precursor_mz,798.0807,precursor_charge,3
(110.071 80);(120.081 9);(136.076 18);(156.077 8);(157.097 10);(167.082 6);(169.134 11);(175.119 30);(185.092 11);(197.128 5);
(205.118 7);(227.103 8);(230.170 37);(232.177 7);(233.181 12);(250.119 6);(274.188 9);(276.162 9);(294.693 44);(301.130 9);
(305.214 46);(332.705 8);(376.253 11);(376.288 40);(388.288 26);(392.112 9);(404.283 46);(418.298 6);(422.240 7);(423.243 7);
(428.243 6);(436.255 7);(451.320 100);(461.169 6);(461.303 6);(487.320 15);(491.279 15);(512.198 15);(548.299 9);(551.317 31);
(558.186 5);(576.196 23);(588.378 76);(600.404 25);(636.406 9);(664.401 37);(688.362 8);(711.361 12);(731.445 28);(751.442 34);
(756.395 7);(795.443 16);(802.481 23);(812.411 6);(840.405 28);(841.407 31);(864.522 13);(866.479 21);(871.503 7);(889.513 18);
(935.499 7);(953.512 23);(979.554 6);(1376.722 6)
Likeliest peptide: (tmtpro)-VM(ox)LMASPSM(ox)EDLYHK(tmtpro)
Assignment confidence: high, 99%
Modified residues: a TMTpro tag on the N-terminus, oxidation on M2, oxidation on M9 and a TMTpro tag on K15 | Chemical formula: C92[13C]14H172N20[15N]4O31S3 | Monoisotopic mass: 2391.2134 Da | Precursor error: +2.9 ppm | Protein's organism: Homo sapiens | Precursor neutral mass: 2391.220 Da
Fragment assignments: {"110.07": "Imm-H", "136.08": "Imm-Y", "157.10": "int. SP-CO", "167.08": "int. SP-H2O", "185.09": "int. SP", "294.69": "y2^2+", "301.13": "int. YH", "305.21": "cleaved tag", "376.29": "a1", "392.11": "int. M(ox)ED", "404.28": "b1", "451.32": "y1", "461.17": "int. PSM(ox)E", "487.32": "b2-CH4SO", "551.32": "b2", "576.20": "int. PSM(ox)ED", "588.38": "y2", "600.40": "b3-CH4SO", "636.41": "a3", "664.40": "b3", "711.36": "y9-H2O^2+", "731.45": "b4-CH4SO", "751.44": "y3", "795.44": "b4", "802.48": "b5-CH4SO", "864.52": "y4", "866.48": "b5", "889.51": "b6-CH4SO", "935.50": "b6-H2O", "953.51": "b6", "979.55": "y5"}

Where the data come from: Sampled organism(s): Homo sapiens. Recorded for this sample: strain: LNCaP; material: nuclear lysate. Enzyme: trypsin. Spectra were recorded on Orbitrap Exploris 480 using HCD fragmentation.